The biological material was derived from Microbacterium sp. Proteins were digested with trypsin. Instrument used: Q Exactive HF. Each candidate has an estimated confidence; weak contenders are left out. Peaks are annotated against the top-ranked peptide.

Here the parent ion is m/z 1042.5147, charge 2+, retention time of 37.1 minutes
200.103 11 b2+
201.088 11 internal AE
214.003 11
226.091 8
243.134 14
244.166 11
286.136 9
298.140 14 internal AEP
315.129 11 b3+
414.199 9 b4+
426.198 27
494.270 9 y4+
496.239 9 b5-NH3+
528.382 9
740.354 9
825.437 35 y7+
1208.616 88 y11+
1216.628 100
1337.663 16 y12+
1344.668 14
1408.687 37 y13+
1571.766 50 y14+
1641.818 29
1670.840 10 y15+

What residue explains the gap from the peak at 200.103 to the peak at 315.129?
Peak-to-peak difference 115.026; matches aspartate (D), residue mass 115.027.

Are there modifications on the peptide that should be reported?
The answer is no.

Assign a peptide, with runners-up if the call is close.
QADVVYAEPTNAPPHGYVR
How sure: 99%

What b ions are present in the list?
b2, b3 and b4.

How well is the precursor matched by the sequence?
Since the calculated m/z is 1042.5134, the error works out to +1.2 ppm.

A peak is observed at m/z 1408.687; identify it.
m/z 1408.687: y13+, the last 13 residues (AEPTNAPPHGYVR), charge 1+.

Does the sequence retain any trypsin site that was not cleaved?
No site was missed.